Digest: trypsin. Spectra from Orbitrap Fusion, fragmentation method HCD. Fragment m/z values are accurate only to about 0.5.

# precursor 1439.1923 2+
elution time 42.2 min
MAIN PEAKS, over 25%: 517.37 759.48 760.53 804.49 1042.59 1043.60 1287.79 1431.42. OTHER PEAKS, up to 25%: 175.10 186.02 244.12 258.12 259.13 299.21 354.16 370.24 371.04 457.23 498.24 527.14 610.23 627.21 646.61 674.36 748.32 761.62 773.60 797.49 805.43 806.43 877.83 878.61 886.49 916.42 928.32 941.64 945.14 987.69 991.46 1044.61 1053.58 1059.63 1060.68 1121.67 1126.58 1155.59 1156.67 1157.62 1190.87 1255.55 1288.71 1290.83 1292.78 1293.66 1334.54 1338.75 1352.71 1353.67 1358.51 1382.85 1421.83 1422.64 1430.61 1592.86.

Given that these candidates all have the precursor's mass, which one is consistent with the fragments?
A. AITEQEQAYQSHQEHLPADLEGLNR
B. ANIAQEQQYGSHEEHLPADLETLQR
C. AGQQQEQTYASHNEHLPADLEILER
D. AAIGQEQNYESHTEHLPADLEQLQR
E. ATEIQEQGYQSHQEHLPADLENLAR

Best fit: B
Count the b and y ions that match: 1 for A, 18 for B, 4 for C, 2 for D and 3 for E.

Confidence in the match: 0.99
Fragment assignments: 1042.59 -> y9, 759.48 -> y6, 760.53 -> y6 isotope, 517.37 -> y4, 1155.59 -> y10, 1292.78 -> y11, 1293.66 -> y11 isotope, 1190.87 -> y20++, 1156.67 -> y10 isotope, 1422.64 -> y12 isotope, 175.10 -> y1, 1421.83 -> y12, 498.24 -> b5, 186.02 -> b2, 627.21 -> b6, 370.24 -> b4, 916.42 -> y16++, 299.21 -> b3, 610.23 -> b6-NH3